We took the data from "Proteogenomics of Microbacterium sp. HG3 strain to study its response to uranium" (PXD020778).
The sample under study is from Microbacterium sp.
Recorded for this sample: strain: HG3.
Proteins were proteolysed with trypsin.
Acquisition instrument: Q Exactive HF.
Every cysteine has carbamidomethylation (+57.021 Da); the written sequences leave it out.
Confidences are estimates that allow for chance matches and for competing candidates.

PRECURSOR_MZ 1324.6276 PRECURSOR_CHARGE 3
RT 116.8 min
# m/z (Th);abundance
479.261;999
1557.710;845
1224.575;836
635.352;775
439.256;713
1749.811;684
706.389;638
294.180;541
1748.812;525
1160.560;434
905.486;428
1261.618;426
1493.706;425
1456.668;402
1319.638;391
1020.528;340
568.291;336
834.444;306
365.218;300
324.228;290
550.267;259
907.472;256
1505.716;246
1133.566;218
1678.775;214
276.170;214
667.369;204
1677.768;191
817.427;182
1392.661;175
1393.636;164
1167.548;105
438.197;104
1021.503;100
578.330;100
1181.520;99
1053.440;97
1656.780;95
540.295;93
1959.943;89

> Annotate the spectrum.
y2 294.180
y3 365.218
y4 479.261
y5 578.330
y6 635.352
y7 706.389
y8 834.444
y9 905.486
y10 1020.528
y11 1167.548
y12 1224.575
y14 1456.668
y15 1557.710
y16 1656.780
b8 907.472
b10 1133.566
b11 1319.638
b12 1505.716
b14 1677.768
b15 1748.812
y2-18 276.170
y8-17 817.427
y13-64 1261.618
y14-64 1392.661
y15-64 1493.706
b5-18 550.267
int PLL 324.228
int PNPE 438.197
int PLLD 439.256
int PLLDEV 667.369
b14 iso1 1678.775
b15 iso1 1749.811

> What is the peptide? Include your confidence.
GYISFKPNPEWWGDAPLLDEVTMTGM[Oxidation]DAQAGVNAFK (prob. 0.98)

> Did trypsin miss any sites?
None.

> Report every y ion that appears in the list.
y2, y3, y4, y5, y6, y7, y8, y9, y10, y11, y12, y14, y15 and y16.

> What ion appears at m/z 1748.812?
It is b15 at m/z 1748.812: the first 15 residues (GYISFKPNPEWWGDA), charge 1+.